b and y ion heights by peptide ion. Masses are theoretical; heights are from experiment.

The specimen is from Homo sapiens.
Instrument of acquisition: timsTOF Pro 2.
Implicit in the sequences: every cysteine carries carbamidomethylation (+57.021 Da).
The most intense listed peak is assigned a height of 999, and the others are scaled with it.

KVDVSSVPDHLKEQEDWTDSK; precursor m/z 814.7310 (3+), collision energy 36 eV
1305.716:266 [b12]
1177.621:586 [b11]
1157.545:697 [y20²⁺]
1137.469:798 [y9]
1108.011:742 [y19²⁺]
1105.024:532 [b19²⁺]
1008.427:247 [y8]
1000.963:999 [y17²⁺]
957.447:339 [y16²⁺]
927.478:697 [b9]
903.947:871 [b16²⁺]
864.397:495 [y14²⁺]
751.326:440 [y6]
717.883:568 [b13²⁺]
715.398:541 [b7]
689.828:578 [y11²⁺]
653.362:586 [b12²⁺]
616.330:486 [b6]
589.314:532 [b11²⁺]
234.145:458 [y2]
228.171:284 [b2]

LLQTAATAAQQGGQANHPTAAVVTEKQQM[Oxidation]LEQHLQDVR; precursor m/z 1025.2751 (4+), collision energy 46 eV
1666.339:91 [b32²⁺]
1565.278:575 [y28²⁺]
1380.198:545 [y24²⁺]
1344.680:272 [y23²⁺]
1219.129:726 [y21²⁺]
1215.622:999 [b25²⁺]
1170.602:888 [y20²⁺]
1097.595:282 [b11]
1024.517:585 [y8]
841.478:757 [b9]
770.441:605 [b8]
699.404:222 [b7]
642.822:91 [y10²⁺]
630.357:787 [y5]
598.356:383 [b6]
527.319:646 [b5]
456.282:323 [b4]
355.234:717 [b3]
274.187:787 [y2]
227.175:424 [b2]

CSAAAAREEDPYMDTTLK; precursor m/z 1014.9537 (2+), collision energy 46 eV
1083.503:858 [y9]
1061.432:615 [b10]
968.476:538 [y8]
708.360:999 [y6]
462.292:602 [y4]

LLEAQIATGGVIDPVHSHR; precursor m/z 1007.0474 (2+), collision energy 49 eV
1657.877:286 [y16]
1614.885:146 [b16]
1477.826:172 [b15]
1458.781:191 [y14]
1345.697:280 [y13]
1281.705:134 [b13]
1274.660:134 [y12]
1173.612:248 [y11]
1166.678:140 [b12]
1116.591:216 [y10]
1059.569:242 [y9]
1053.594:204 [b11]
960.501:395 [y8]
954.525:64 [b10]
897.504:503 [b9]
847.417:185 [y7]
840.483:433 [b8]
739.435:528 [b7]
732.390:445 [y6]
668.398:999 [b6]
555.314:477 [b5]
536.269:325 [y4]
427.255:286 [b4]
399.210:535 [y3]
312.178:210 [y2]

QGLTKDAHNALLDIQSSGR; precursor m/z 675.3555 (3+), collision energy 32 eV
1377.712:58 [b13]
1173.622:312 [y11]
1149.601:485 [b11]
1059.579:254 [y10]
988.542:393 [y9]
948.500:855 [y18²⁺]
875.458:918 [y8]
863.448:393 [y16²⁺]
851.437:543 [b8]
812.924:502 [y15²⁺]
762.374:439 [y7]
745.902:999 [b14²⁺]
714.378:294 [b7]
691.363:410 [y13²⁺]
689.360:629 [b13²⁺]
647.347:508 [y6]
643.341:300 [b6]
631.846:531 [b12²⁺]
575.304:832 [b11²⁺]
534.263:624 [y5]
518.762:375 [b10²⁺]
483.244:543 [b9²⁺]
426.222:450 [b8²⁺]
406.204:266 [y4]
400.219:64 [b4]
299.171:987 [b3]

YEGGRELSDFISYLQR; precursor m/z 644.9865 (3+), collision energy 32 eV
1354.627:94 [b12]
1267.595:70 [b11]
1154.511:81 [b10]
1128.568:105 [y9]
1041.536:171 [y8]
1007.443:247 [b9]
926.509:301 [y7]
892.416:180 [b8]
885.444:74 [y15²⁺]
820.923:440 [y14²⁺]
805.384:67 [b7]
779.441:545 [y6]
692.300:184 [b6]
677.817:245 [b12²⁺]
666.357:999 [y5]
634.301:227 [b11²⁺]
579.325:193 [y4]
577.759:177 [b10²⁺]
563.257:195 [b5]
504.225:200 [b9²⁺]
446.712:184 [b8²⁺]
416.262:168 [y3]
407.156:278 [b4]
403.196:278 [b7²⁺]
350.135:144 [b3]
293.113:198 [b2]

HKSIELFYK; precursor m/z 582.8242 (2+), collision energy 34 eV
1027.582:745 [y8]
899.487:999 [y7]
855.472:522 [b7]
812.455:330 [y6]
708.404:784 [b6]
699.371:507 [y5]
595.320:515 [b5]
570.329:530 [y4]
466.277:69 [b4]
457.245:938 [y3]
310.176:223 [y2]
266.161:845 [b2]

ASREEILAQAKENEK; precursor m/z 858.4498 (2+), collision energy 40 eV
998.527:752 [b9]
917.469:536 [y8]
870.468:999 [b8]
573.263:639 [b5]
519.241:577 [y4]
390.198:917 [y3]

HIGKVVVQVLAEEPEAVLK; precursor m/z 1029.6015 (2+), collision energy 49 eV
1523.868:337 [y14]
1325.731:561 [y12]
1098.604:427 [y10]
1073.683:685 [b10]
985.520:539 [y9]
960.599:213 [b9]
914.483:213 [y8]
861.531:763 [b8]
785.440:101 [y7]
733.472:999 [b7]
656.398:864 [y6]
634.404:415 [b6]
535.335:775 [b5]
436.267:819 [b4]

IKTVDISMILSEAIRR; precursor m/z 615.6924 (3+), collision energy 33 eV
866.493:304 [y15²⁺]
802.445:999 [y14²⁺]
751.922:97 [y13²⁺]
702.387:312 [y12²⁺]
644.874:515 [y11²⁺]
588.332:480 [y10²⁺]
515.341:480 [y4]
444.304:357 [y3]
258.174:453 [y4²⁺]
242.186:176 [b2]

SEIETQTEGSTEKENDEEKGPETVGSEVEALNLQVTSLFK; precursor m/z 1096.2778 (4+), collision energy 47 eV
1510.671:786 [b28²⁺]
1233.720:117 [y11]
1162.683:999 [y10]
1049.599:489 [y9]
935.556:276 [y8]
822.472:478 [y7]
789.362:924 [b7]
694.413:946 [y6]
494.297:383 [y4]

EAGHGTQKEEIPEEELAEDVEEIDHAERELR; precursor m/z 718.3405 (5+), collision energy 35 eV
1180.559:44 [b11]
1067.475:257 [b10]
1046.969:112 [b19²⁺]
962.474:543 [y16²⁺]
938.433:204 [b9]
924.934:325 [b17²⁺]
910.485:402 [y7]
905.932:999 [y15²⁺]
870.413:233 [y14²⁺]
832.874:262 [b15²⁺]
805.892:461 [y13²⁺]
773.426:262 [y6]
768.352:383 [b14²⁺]
748.379:582 [y12²⁺]
703.831:456 [b13²⁺]
698.844:625 [y11²⁺]
681.295:247 [b7]
639.310:475 [b12²⁺]
634.323:708 [y10²⁺]
590.783:320 [b11²⁺]
573.347:388 [y4]
569.802:461 [y9²⁺]
534.241:490 [b10²⁺]
513.260:388 [y8²⁺]
455.746:296 [y7²⁺]
201.087:373 [b2]

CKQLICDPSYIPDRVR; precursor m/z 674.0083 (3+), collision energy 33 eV
1590.729:189 [b13]
1265.565:83 [b10]
1102.600:366 [y9]
918.417:268 [b7]
866.446:846 [y14²⁺]
803.390:161 [b6]
802.417:374 [y13²⁺]
745.875:433 [y12²⁺]
689.828:279 [b11²⁺]
689.333:409 [y11²⁺]
643.360:307 [b5]
642.368:268 [y5]
609.317:224 [y10²⁺]
551.804:999 [y9²⁺]
545.315:350 [y4]
530.276:271 [b4]
459.712:35 [b7²⁺]
430.288:153 [y3]
417.191:224 [b3]
289.133:224 [b2]
274.187:260 [y2]

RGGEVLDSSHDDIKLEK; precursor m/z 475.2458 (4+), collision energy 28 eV
997.531:110 [y8]
901.437:145 [b9]
860.472:279 [y7]
745.445:203 [y6]
727.373:412 [b7]
700.357:424 [y12²⁺]
643.815:540 [y11²⁺]
634.779:900 [b12²⁺]
630.419:383 [y5]
612.346:412 [b6]
586.301:296 [y10²⁺]
542.785:505 [y9²⁺]
517.334:378 [y4]
499.269:999 [y8²⁺]
499.262:453 [b5]
400.194:523 [b4]
389.239:418 [y3]
271.151:325 [b3]